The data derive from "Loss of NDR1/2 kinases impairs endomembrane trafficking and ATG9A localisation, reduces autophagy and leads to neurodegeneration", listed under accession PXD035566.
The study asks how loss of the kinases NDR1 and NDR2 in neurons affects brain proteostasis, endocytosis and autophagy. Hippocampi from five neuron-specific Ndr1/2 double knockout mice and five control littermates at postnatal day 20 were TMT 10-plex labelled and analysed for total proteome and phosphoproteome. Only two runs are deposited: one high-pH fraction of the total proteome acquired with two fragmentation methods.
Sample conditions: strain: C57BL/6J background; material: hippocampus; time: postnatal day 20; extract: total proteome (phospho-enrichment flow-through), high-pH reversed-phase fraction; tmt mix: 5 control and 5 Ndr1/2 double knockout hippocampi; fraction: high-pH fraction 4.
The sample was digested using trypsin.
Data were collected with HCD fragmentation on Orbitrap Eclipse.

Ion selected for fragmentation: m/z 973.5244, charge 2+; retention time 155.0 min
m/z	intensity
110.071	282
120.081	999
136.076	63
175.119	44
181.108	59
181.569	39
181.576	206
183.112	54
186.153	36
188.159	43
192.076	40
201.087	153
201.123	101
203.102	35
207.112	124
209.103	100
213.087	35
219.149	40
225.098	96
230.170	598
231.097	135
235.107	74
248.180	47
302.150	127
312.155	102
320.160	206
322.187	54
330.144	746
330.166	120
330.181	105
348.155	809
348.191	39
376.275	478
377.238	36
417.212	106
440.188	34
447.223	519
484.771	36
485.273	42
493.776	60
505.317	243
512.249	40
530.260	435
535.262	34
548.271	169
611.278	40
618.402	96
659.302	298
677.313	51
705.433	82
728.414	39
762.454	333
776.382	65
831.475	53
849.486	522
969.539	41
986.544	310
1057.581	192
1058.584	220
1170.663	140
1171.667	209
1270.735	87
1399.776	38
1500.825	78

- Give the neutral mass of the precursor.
  Result 1945.034 Da; calc: (m/z − 1.00728) × 2.

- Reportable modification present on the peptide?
  Yes. The peptide carries the following: acetylation on the N-terminus and a TMT 6/10/11-plex tag on K16.

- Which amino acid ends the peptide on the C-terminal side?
  K = lysine.

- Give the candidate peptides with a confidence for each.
  - [+42.0106]-ASFVTEVLAHSGSLEK[+229.1629] - very strong

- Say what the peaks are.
  - 110.071: Imm-H
- 120.081: Imm-F
- 181.108: int(AH-CO)
- 183.112: int(VT-H2O)
- 201.087: b2
- 201.123: int(VT)
- 203.102: int(TE-CO)
- 207.112: int(SF-CO)
- 209.103: int(AH)
- 213.087: int(TE-H2O)
- 225.098: int(HS)
- 230.170: tag ion
- 231.097: int(TE)
- 235.107: int(SF)
- 312.155: int(VTE-H2O)
- 320.160: a3
- 322.187: int(LAH)
- 330.144: b3-H2O
- 330.166: int(VTE)
- 330.181: int(FVT-H2O)
- 348.155: b3
- 348.191: int(FVT)
- 376.275: y1
- 447.223: b4
- 505.317: y2
- 530.260: b5-H2O
- 548.271: b5
- 618.402: y3
- 659.302: b6-H2O
- 677.313: b6
- 705.433: y4
- 762.454: y5
- 776.382: b7
- 831.475: y6-H2O
- 849.486: y6
- 986.544: y7
- 1057.581: y8
- 1058.584: y8 M+1
- 1170.663: y9

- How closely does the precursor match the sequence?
  The theoretical value, m/z 973.5253, yields a relative error of -0.9 ppm.

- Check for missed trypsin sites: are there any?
  The peptide contains none.

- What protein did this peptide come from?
  Centromere/kinetochore protein zw10 homolog (Zw10, O54692), residues 2 to 17.